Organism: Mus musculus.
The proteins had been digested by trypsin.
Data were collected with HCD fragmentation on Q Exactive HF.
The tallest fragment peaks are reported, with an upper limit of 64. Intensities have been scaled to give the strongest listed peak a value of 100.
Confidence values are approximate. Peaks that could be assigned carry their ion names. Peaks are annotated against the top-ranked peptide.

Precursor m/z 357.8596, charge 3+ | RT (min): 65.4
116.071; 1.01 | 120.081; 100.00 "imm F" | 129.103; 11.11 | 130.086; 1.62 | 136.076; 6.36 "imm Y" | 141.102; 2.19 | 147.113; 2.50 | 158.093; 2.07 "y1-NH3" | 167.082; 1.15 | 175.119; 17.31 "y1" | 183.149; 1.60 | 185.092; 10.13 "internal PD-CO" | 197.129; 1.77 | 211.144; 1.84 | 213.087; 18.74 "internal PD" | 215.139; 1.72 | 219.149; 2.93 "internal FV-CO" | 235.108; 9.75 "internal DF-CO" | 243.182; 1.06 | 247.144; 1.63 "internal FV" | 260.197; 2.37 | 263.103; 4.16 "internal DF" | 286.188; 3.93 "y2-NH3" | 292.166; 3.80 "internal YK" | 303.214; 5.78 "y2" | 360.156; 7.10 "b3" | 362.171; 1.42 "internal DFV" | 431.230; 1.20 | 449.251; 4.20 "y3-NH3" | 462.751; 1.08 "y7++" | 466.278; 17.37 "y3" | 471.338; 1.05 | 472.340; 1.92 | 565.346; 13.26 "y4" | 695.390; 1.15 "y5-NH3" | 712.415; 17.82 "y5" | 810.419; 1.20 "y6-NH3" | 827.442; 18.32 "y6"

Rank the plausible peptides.
1) FPDFVYKR (0.99)

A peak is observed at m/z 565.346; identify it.
The m/z 565.346 peak is y4, meaning the last 4 residues (VYKR), charge 1+.

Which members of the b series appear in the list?
b3.

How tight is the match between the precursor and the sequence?
+1.9 ppm, based on a calculated m/z of 357.8589.

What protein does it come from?
Dihydropyrimidinase-related protein 2 (Dpysl2, O08553), residues 474 to 481 (other genes whose proteins hold it: 1).